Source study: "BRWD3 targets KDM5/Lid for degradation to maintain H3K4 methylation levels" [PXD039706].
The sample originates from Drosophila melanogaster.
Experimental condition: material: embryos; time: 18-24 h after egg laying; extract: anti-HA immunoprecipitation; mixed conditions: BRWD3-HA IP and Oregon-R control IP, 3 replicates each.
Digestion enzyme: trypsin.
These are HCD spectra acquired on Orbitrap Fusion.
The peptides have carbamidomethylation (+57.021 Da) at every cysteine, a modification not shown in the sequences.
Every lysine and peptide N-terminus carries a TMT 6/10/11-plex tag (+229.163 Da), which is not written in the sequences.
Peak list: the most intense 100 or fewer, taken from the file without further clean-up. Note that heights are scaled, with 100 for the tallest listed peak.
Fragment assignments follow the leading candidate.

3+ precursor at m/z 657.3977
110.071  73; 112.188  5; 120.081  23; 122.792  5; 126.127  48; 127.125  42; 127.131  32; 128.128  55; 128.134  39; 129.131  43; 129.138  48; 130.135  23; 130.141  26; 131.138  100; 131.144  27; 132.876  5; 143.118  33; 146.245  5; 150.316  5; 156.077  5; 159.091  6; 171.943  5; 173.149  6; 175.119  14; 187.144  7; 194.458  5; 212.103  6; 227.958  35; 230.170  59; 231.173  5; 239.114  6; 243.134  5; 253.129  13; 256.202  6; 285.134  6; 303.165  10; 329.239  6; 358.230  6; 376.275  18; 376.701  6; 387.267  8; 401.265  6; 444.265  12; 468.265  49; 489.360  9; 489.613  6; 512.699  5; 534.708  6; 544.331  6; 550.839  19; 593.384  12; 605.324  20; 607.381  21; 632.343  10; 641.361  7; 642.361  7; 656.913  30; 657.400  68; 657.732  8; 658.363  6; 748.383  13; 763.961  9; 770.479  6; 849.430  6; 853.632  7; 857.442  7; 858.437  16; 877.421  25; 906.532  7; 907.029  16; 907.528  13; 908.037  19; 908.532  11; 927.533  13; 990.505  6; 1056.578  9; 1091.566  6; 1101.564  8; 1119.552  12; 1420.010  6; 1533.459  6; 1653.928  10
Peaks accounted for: y1 +R (175.119) | y8 (927.533) | y9 +E (1056.578) | y11^2+ +KL (763.961) | b1 +V (329.239) | b2 +D (444.265) | b3^2+ +K (401.265) | b6^2+ +LEG (550.839) | b7^2+ +L (607.381) | b10^2+ +VLN (770.479) | parent^3+ (657.400) | whole tag (230.170) | reporter (126.127) | reporter (127.125) | reporter (127.131) | reporter (128.128) | reporter (128.134) | reporter (129.131) | reporter (129.138) | reporter (130.135) | reporter (130.141) | reporter (131.138) | reporter (131.144) | whole tag iso1 (231.173) | parent^3+ iso1 (657.732)
Proposed peptide: VDKLEGLVLNQQR (highly likely, 90%)
Modifications: only the fixed ones | Precursor mass error: -0.7 ppm | Share of listed intensity explained: 52% | Cleavages seen: 9 of 12 | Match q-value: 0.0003 | Protein: CIN85 and CD2AP related, isoform J (cindr, A0A0B4KI34) | Species: Drosophila melanogaster | Precursor neutral mass: 1969.171 Da